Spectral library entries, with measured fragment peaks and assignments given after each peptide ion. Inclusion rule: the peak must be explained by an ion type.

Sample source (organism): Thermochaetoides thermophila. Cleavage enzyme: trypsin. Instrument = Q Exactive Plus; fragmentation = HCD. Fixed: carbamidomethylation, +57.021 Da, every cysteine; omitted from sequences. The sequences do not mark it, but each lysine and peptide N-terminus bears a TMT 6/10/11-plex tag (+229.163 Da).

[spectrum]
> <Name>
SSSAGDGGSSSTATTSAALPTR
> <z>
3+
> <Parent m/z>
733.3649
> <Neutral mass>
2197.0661
Ion m/z | Int. % | Annotation
173.092 | 12 | int TA
175.119 | 27 | y1
230.170 | 19 | whole tag
356.193 | 32 | y3-NH3
373.219 | 88 | y3
486.304 | 37 | y4
491.267 | 21 | b3
557.341 | 45 | y5
562.303 | 36 | b4
619.325 | 25 | b5
628.379 | 47 | y6
715.411 | 75 | y7
791.378 | 28 | b7
816.459 | 71 | y8
848.395 | 79 | b8
907.427 | 13 | a9
917.416 | 20 | b9-H2O
917.507 | 100 | y9
935.428 | 39 | b9
988.544 | 56 | y10
1004.444 | 13 | b10-H2O
1022.460 | 36 | b10
1089.590 | 34 | y11
1091.489 | 12 | b11-H2O
1109.498 | 14 | b11
1176.625 | 22 | y12
Assignment confidence: 99%